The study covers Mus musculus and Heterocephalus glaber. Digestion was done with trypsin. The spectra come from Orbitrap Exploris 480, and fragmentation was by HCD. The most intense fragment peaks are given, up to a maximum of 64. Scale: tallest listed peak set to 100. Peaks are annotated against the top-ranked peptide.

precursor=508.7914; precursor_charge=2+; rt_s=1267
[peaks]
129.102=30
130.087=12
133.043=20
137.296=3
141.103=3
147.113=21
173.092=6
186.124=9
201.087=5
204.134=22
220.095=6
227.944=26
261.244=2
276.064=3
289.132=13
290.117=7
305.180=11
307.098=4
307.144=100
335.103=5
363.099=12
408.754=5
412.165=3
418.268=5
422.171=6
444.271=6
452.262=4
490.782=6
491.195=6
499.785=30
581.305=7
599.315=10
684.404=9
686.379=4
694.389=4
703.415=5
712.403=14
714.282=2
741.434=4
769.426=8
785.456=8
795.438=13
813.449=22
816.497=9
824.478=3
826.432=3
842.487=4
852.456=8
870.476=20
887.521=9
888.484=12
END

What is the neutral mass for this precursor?
1015.568 Da, i.e. (m/z − 1.00728) × 2.

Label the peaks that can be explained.
y1 +K: 147.113
y2 +G: 204.134
y3 +T: 305.180
y4 +L: 418.268
y6 +RE: 703.415
y7 +I: 816.497
y7 2+: 408.754
y8 +A: 887.521
y8 2+: 444.271
b2 +EA: 201.087
b5 +IRE: 599.315
b6 +L: 712.403
b7 +T: 813.449
b8 +G: 870.476
y1-H2O: 129.102
y1-NH3: 130.087
y2-H2O: 186.124
y6-NH3: 686.379
b4-H2O: 452.262
b5-H2O: 581.305
b6-H2O: 694.389
b7-H2O: 795.438
b8-H2O: 852.456
a2: 173.092
a6: 684.404
a7: 785.456
precursor-H2O 2+: 499.785

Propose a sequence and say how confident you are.
EAIRELTGK - 0.99

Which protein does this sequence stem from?
Neuronal pentraxin-2 (Nptx2, O70340, Mus musculus), residues 83 to 91; it is shared, with other genes numbering 1.

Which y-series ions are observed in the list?
y1, y2, y3, y4, y6, y7 and y8.